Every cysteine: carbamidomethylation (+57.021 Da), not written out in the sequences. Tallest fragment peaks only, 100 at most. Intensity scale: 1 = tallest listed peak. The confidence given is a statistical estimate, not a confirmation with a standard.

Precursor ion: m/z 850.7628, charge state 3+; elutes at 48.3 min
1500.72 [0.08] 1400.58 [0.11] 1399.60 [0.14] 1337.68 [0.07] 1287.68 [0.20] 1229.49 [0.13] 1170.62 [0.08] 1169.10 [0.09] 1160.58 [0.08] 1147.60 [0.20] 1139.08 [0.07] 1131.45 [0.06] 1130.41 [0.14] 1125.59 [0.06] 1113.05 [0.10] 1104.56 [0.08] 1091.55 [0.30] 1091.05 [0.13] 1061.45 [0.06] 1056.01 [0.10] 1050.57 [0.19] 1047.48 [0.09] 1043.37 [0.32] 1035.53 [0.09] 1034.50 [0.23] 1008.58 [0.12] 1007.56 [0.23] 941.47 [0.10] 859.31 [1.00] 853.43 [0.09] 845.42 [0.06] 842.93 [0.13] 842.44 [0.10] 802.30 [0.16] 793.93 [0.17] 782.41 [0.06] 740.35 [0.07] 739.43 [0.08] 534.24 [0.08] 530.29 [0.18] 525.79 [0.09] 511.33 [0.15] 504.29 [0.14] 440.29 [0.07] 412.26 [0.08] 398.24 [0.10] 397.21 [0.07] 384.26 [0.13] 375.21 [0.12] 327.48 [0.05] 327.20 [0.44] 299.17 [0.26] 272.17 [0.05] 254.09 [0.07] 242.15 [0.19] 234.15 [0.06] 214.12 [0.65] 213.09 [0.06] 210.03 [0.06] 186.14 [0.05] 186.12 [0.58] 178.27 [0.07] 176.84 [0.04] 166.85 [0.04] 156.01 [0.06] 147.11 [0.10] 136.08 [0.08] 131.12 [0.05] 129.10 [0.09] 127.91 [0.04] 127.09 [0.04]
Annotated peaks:
y1: 147.11
y6: 739.43
y9: 1050.57
y9 2+: 525.79
y18 2+: 1056.01
y20 2+: 1169.10
b2: 214.12
b3: 327.20
b4: 440.29
b12: 1337.68
b13: 1500.72
y1-H2O: 129.10
y18-NH3 2+: 1047.48
y20-NH3 2+: 1160.58
a2: 186.12
imm. Y: 136.08
Sequence: NVIIWGNHSSTQYPDVNHAK[Carbamyl]VK - long shot
Measured neutral mass: 2549.267 Da

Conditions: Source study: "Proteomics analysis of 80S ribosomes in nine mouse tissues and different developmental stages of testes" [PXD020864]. Taxon: Mus musculus. The sample: material: brain; time: adult; extract: 80S ribosome (monosome) proteins. Proteins were subjected to digestion with trypsin. The measurements used Orbitrap Fusion Lumos as the mass spectrometer and HCD for fragmentation.